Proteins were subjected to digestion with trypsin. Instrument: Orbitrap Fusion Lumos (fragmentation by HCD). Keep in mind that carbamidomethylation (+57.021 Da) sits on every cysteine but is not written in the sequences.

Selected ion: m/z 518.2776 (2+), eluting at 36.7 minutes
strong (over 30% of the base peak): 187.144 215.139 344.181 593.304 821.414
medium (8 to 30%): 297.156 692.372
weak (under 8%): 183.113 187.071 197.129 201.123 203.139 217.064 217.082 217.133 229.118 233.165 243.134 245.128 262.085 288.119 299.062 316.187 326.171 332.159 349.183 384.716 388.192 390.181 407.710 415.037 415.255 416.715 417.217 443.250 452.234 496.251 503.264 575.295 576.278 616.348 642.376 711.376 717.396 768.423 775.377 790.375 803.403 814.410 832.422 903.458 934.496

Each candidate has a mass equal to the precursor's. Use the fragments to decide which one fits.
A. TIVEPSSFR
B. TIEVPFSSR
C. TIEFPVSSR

B fits best.

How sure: 0.99
Fragment ions:
821.414: y7
187.144: a2
593.304: y5
215.139: b2
344.181: b3
692.372: y6
297.156: y5(2+)
803.403: y7-H2O
201.123: EV-CO internal
576.278: y5-NH3
243.134: IE internal
443.250: b4
496.251: y4
349.183: y3
415.255: a4
229.118: EV internal
326.171: b3-H2O
332.159: y3-NH3
575.295: y5-H2O
217.133: PF-CO internal
934.496: y8
197.129: b2-H2O
245.128: PF internal
316.187: a3